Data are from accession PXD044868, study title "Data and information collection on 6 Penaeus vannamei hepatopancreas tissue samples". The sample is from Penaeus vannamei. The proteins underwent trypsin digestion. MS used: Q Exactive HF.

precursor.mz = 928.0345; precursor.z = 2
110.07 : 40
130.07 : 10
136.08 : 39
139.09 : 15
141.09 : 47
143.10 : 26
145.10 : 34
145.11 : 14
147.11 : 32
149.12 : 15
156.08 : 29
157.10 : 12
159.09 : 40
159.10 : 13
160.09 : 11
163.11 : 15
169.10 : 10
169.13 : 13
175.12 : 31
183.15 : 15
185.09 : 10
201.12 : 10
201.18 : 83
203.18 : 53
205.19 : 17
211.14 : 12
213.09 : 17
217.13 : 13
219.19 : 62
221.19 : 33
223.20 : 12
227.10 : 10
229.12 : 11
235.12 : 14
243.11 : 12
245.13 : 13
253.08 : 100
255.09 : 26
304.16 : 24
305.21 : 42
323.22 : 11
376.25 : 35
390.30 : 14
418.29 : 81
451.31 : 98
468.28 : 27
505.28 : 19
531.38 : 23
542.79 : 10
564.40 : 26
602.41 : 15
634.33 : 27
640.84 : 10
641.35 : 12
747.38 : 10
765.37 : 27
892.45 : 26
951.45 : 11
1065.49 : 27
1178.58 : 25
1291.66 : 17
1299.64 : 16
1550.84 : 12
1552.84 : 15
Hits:
- [iTRAQ8plex]-AEEMWNLIIK[iTRAQ8plex] | high
Modified residues: an iTRAQ 8-plex tag on the N-terminus and an iTRAQ 8-plex tag on K10; Formula: C71[13C]14H139N19[15N]2O22S; Precursor error: +0.5 ppm; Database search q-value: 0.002; From protein: Putative troponin T, skeletal muscle isoform X3 (C7M84_015491, A0A423SQN7); Observed mass: 1854.054 Da
Peak annotations: immonium W (159.09), b1 (376.25), y1 (451.31), b2 (505.28), y2 (564.40), b3 (634.33), b4 (765.37), b5 (951.45), b6 (1065.49), b7 (1178.58), b8 (1291.66)